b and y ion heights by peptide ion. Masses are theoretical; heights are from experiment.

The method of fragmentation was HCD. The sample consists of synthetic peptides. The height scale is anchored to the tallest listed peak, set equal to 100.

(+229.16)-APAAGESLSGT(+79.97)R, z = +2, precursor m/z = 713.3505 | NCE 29
1125.494, 30 y11
1070.568, 5 b10
1013.547, 6 b9
957.404, 3 y9
926.514, 10 b8
813.430, 8 b7
726.398, 16 b6
700.303, 8 y6
597.356, 3 b5
563.250, 4 y11++
540.334, 7 b4
500.186, 3 y4
469.297, 6 b3
398.260, 2 b2
301.207, 100 b1
175.119, 46 y1

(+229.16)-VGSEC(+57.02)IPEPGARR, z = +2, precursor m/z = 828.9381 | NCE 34
1482.757, 15 b12
1328.638, 4 y12
1101.545, 36 b8
1055.542, 5 y9
972.502, 2 b7
895.511, 2 y8
875.449, 32 b6
782.427, 13 y7
762.365, 25 b5
741.882, 30 b12++
664.822, 3 y12++
602.335, 16 b4
556.331, 50 y5
473.292, 5 b3
386.260, 5 b2
331.220, 1 y2
329.239, 19 b1
175.119, 100 y1

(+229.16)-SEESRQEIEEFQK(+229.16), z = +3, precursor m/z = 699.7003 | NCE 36
1721.818, 5 b12
1446.691, 7 b10
1317.648, 7 b9
1279.673, 9 y8
1188.606, 2 b8
1151.615, 9 y7
1075.522, 5 b7
1022.572, 27 y6
909.488, 45 y5
890.949, 14 y12++
861.413, 39 b12++
826.428, 25 y11++
818.421, 2 b5
797.383, 23 b11++
780.445, 45 y4
761.907, 100 y10++
723.849, 66 b10++
718.391, 7 y9++
662.319, 16 b4
659.328, 50 b9++
651.403, 57 y3
594.807, 14 b8++
575.287, 52 b3
538.265, 55 b7++
504.334, 43 y2
473.743, 5 b6++
446.245, 25 b2
409.714, 32 b5++
376.276, 59 y1
317.202, 11 b1

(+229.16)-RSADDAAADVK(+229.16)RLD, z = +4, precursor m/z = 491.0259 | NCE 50
1102.533, 3 b9
916.469, 2 b7
845.431, 4 b6
774.394, 11 b5
659.367, 5 b4
594.351, 3 y9++
558.832, 3 y8++
551.770, 17 b9++
544.340, 2 b3
523.314, 4 y7++
494.256, 5 b8++
487.795, 3 y6++
458.738, 20 b7++
430.282, 13 y5++
423.219, 24 b6++
403.230, 5 y3
387.701, 100 b5++
330.187, 48 b4++
272.674, 4 b3++
247.129, 3 y2
237.155, 7 b2++
193.639, 14 b1++
134.045, 1 y1

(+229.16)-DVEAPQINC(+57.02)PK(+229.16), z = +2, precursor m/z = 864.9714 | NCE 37
1384.746, 2 y10
1285.677, 3 y9
1256.614, 4 b9
1156.635, 8 y8
1096.584, 8 b8
1085.598, 31 y7
988.545, 3 y6
982.541, 9 b7
869.457, 25 b6
860.486, 13 y5
747.402, 29 y4
741.398, 5 b5
644.345, 71 b4
643.342, 4 y9++
633.359, 25 y3
573.308, 100 b3
543.302, 3 y7++
473.328, 93 y2
444.266, 29 b2
376.276, 16 y1
345.197, 60 b1

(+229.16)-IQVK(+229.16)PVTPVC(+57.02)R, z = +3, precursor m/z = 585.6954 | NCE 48
1185.698, 2 y8
927.639, 2 b4
828.440, 34 y7
731.387, 4 y6
706.916, 3 y10++
642.887, 2 y9++
632.318, 8 y5
612.908, 9 b7++
593.352, 4 y8++
570.381, 27 b3
562.384, 17 b6++
531.271, 33 y4
512.850, 7 b5++
471.313, 98 b2
464.323, 78 b4++
434.218, 3 y3
343.254, 81 b1
335.150, 16 y2
175.119, 100 y1